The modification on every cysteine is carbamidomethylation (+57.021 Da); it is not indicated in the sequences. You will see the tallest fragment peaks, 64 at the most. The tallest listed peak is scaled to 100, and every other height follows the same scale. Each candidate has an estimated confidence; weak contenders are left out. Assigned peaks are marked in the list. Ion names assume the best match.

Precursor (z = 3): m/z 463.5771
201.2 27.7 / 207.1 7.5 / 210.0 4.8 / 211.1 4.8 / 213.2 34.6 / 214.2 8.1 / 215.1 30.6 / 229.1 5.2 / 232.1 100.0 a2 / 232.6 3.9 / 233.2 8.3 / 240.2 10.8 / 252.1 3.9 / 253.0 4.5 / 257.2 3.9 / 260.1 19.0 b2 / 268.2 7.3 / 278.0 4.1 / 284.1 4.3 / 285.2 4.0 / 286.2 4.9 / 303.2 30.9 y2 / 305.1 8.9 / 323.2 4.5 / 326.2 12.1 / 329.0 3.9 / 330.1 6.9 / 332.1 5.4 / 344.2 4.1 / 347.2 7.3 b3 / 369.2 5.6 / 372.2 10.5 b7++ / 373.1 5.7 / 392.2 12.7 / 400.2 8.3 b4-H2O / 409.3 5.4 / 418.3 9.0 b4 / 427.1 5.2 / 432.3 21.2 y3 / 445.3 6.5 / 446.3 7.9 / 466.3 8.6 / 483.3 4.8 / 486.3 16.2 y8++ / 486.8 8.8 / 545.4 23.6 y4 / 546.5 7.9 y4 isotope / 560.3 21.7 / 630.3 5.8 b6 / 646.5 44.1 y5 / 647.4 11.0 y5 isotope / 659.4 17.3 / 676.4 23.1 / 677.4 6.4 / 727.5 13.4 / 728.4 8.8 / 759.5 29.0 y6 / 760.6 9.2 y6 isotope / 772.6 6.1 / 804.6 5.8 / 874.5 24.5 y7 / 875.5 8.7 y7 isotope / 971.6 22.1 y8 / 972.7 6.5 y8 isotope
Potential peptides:
#1 CVSAPDLTIEKR, probability 99%
PTMs: only the fixed ones
Chemical formula: C58H101N17O20S
Calculated mass: 1387.7129 Da
Matched intensity: 51%
Backbone bonds with an ion: 9 of 11
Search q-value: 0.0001
From protein: E3 ubiquitin-protein ligase RNF169 (RNF169, Q8NCN4)
Protein's organism: Homo sapiens
Precursor neutral mass: 1387.709 Da

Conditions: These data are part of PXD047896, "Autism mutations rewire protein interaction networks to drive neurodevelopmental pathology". The sample under study is from Homo sapiens. The sample: method: Orbitrap Fusion Lumos, label-free. Digested with trypsin. The data were collected using HCD fragmentation. Low-resolution MS/MS; allow 0.5 m/z on fragment masses.